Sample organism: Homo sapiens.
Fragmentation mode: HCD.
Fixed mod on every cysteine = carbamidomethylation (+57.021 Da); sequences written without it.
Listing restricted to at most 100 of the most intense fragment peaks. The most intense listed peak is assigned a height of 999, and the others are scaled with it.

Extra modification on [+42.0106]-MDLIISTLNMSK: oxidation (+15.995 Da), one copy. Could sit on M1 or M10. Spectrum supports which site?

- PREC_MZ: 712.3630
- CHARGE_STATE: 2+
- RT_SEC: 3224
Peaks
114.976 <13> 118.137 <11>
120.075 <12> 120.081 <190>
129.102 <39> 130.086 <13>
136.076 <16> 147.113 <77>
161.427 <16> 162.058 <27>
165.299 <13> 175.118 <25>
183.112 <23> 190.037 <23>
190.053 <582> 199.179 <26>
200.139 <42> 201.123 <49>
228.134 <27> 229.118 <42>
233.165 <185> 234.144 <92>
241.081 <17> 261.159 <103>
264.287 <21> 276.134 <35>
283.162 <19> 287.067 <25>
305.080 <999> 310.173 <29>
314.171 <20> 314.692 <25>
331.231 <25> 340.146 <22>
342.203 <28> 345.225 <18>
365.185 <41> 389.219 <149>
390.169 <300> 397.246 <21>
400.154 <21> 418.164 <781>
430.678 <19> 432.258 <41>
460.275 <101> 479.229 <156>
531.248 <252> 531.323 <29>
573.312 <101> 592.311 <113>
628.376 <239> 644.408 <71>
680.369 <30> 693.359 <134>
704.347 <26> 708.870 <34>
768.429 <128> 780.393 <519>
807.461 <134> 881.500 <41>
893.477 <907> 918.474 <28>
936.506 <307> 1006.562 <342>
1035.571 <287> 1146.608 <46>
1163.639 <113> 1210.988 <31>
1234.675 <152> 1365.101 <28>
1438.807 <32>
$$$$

Assigned site M1: [+42.0106]-M[+15.9949]DLIISTLNMSK. The modification must be on M1, not on M10, to fit b2 at 305.080, b3 at 418.164 and y8 at 893.477.

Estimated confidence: 0.99
Peak identities:
y1: 147.113
y2: 234.144
y3: 365.185
y4: 479.229
y5: 592.311
y6: 693.359
y7: 780.393
y8: 893.477
y9: 1006.562
y11: 1234.675
b1: 190.053
b2: 305.080
b3: 418.164
b4: 531.248
y1-H2O: 129.102
y1-NH3: 130.086
b2-CH4SO: 241.081
b2-H2O: 287.067
b3-H2O: 400.154
b8-CH4SO: 881.500
a1: 162.058
a3: 390.169
int. IS-H2O: 183.112
int. LN-CO: 200.139
int. IS: 201.123
int. LN: 228.134
int. DL: 229.118
int. DLI: 342.203